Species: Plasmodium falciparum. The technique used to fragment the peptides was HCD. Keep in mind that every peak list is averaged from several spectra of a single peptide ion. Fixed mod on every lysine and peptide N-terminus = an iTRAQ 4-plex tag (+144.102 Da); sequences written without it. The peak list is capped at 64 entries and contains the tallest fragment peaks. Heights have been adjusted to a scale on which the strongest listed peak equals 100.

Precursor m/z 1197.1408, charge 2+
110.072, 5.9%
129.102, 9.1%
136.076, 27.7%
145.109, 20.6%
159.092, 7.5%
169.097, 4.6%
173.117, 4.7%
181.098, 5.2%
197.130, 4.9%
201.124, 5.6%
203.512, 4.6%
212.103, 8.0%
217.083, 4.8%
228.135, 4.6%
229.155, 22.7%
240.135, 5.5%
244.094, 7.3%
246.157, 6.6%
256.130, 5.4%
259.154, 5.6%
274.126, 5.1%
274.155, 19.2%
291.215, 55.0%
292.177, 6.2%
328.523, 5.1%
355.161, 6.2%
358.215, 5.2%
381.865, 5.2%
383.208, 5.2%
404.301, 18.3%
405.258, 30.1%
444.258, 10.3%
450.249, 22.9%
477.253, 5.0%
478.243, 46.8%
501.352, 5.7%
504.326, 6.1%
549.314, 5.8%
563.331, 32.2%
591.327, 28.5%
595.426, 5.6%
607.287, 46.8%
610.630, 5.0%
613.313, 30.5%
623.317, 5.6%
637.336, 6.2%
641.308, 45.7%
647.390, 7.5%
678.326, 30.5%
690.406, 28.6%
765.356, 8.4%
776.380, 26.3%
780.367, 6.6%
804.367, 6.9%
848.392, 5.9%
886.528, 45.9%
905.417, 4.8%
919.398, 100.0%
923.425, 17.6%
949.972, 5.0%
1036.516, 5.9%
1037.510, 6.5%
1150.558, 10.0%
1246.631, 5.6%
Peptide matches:
1) EFADASTGINPFLPVWVNK - confident
Elemental formula: C107[13C]6H169N25[15N]2O30 | Matched intensity: 38% | Order not shown by the fragments: F2-D4, T7-G8, P11-L13, P14-V15
Marked peaks: 291.215 is y1, 607.287 is b4, 886.528 is y6, 678.326 is b5, 405.258 is y2, 690.406 is y4, 145.109 is tag ion, 274.155 is b1, 923.425 is b8, 1150.558 is b10, 765.356 is b6, 159.092 is imm W, 246.157 is a1, 1037.510 is b9 M+1, 504.326 is y3, 1036.516 is b9, 848.392 is b7-H2O, 358.215 is int. PFL, 383.208 is int. PVW, 905.417 is b8-H2O